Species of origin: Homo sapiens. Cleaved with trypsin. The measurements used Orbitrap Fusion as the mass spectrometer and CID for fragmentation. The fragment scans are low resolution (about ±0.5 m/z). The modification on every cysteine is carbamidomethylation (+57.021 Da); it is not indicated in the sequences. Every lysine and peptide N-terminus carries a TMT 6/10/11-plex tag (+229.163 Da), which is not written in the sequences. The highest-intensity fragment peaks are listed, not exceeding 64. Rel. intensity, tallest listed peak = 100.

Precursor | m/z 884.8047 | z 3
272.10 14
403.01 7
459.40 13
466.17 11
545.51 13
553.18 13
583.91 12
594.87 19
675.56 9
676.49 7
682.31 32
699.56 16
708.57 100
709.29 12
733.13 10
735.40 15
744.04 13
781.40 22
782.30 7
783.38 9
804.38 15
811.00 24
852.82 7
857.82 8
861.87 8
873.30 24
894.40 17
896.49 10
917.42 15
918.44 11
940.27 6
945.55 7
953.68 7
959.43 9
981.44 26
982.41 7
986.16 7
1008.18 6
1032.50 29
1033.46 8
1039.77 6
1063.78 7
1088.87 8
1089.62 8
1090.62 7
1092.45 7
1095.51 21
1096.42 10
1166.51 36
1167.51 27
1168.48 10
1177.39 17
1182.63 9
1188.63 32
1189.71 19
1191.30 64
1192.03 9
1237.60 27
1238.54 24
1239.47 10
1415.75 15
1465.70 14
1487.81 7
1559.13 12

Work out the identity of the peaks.
272.10 is y2 +PR, 466.17 is y4 +GH, 553.18 is y5 +S, 682.31 is y6 +E, 781.40 is y7 +V, 894.40 is y8 +L, 981.44 is y9 +S, 1095.51 is y10 +N, 1166.51 is y11 +A, 583.91 is y11(2+), 1237.60 is y12 +A, 733.13 is y14(2+) +NL, 811.00 is y16(2+) +GV, 1039.77 is y20(2+), 804.38 is b5, 917.42 is b6 +I, 459.40 is b6(2+), 1032.50 is b7 +D, 1089.62 is b8 +G, 1188.63 is b9 +V, 594.87 is b9(2+), 1415.75 is b11 +NL, 708.57 is b11(2+), 744.04 is b12(2+) +A, 986.16 is b17(2+), 1191.30 is b21(2+), 699.56 is b11-H2O(2+), 918.44 is b6 iso1, 982.41 is y9 iso1, 1033.46 is b7 iso1, 1096.42 is y10 iso1, 1167.51 is y11 iso1, 1189.71 is b9 iso1, 1238.54 is y12 iso1

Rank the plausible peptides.
TLMTQIDGVNLAANSLVESGHPR
Reliability: 0.99

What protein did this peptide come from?
Spectrin beta chain, erythrocytic (SPTB, P11277), residues 899 to 921.

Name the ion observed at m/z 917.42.
m/z 917.42 corresponds to b6, i.e. the first 6 residues (TLMTQI), charge 1+.